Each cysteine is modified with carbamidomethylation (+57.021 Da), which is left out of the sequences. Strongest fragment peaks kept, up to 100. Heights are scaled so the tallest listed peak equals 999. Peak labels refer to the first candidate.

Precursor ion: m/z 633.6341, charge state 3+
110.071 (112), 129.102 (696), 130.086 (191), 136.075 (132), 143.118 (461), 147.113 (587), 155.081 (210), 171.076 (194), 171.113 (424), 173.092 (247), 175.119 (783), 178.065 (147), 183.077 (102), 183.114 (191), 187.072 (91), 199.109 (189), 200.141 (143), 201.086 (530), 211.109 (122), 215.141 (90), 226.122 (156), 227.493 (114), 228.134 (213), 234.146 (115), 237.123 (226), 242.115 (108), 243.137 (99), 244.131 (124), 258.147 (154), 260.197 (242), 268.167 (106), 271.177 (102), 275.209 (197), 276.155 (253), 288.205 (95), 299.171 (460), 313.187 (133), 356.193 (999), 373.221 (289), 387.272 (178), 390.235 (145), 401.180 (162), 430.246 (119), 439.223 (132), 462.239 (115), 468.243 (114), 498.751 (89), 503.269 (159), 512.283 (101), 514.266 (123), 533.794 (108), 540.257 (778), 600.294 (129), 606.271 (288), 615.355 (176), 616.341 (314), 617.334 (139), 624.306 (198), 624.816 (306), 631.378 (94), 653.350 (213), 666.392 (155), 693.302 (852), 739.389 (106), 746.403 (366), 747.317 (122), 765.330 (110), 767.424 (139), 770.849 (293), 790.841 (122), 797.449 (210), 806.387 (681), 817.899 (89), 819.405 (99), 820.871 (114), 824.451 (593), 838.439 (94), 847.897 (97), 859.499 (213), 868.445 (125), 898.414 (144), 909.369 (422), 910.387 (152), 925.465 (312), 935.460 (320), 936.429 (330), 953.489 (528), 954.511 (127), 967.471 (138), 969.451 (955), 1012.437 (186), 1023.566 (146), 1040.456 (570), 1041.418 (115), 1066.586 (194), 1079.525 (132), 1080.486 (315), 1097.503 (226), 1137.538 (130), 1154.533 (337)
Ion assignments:
147.113,y(1)
260.197,y(2)
631.378,y(5)
746.403,y(6)
430.246,y(7)^2
624.816,y(11)^2
817.899,y(14)^2
909.369,b(8)
129.102,y(1)-H2O
130.086,y(1)-NH3
243.137,y(4)-H2O^2
237.123,a(2)
136.075,immonium Y
Sequence: TYDRDNSGMIDKNELK (90%)
Mods: none
Calculated monoisotopic mass: 1897.8840 Da
Share of listed intensity explained: 15%
Backbone bonds with an ion: 8 of 15
Protein: Programmed cell death protein 6 (PDCD6, A0AAA9T4F5)
Species: Bos taurus
Order not shown by the fragments: T1-Y2, D3-D5, N6-G8, K12-E14
Probably mixed in: AVQYLSSQDEK (2+), giving b(2) 171.113, y(2) 276.155, b(3) 299.171, y(5) 606.271, y(6) 693.302, y(7) 806.387, y(8) 969.451

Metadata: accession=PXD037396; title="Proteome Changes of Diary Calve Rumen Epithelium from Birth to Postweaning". Organism(s): Bos taurus. Recorded for this sample: strain: Holstein; material: rumen epithelium. Enzymatic digestion was performed using trypsin. The peptide ions were fragmented by HCD; the mass spectrometer was Q Exactive HF.